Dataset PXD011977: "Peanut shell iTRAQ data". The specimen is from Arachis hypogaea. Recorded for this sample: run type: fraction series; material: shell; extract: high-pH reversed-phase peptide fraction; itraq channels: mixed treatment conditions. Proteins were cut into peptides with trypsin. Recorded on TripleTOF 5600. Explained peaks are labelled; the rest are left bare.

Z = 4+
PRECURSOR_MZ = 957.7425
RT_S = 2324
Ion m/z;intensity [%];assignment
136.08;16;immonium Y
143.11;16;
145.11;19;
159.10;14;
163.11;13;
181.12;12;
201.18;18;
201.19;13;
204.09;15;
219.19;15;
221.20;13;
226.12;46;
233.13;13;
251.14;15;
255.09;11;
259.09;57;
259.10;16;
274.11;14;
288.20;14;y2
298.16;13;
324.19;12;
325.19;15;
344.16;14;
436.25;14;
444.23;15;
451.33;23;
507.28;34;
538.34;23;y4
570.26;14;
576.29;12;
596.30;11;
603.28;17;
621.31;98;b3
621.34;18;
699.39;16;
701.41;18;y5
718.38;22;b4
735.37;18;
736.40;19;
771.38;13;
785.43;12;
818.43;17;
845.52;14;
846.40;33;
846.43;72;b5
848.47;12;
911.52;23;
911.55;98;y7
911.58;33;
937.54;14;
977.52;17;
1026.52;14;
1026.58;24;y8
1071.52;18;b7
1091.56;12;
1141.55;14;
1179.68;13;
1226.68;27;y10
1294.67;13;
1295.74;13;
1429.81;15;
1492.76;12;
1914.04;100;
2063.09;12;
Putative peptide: (+304.21)-SDNPQPQATGDYSTSSLSSATTTSIDPIYHILR
Probability: 0.90
PTMs: an iTRAQ 8-plex tag on the N-terminus; Calculated mass: 3826.8804 Da; Cleavages seen: 10 of 32; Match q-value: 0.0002; Protein match: Oligosaccharyltransferase complex subunit (Ahy_B03g065768, A0A445A2G3); Precursor neutral mass: 3826.941 Da; Stretches of unproven order: S1-N3, P6-Q7, A8-T23, S24-I25, P27-I28, H30-I31, L32-R33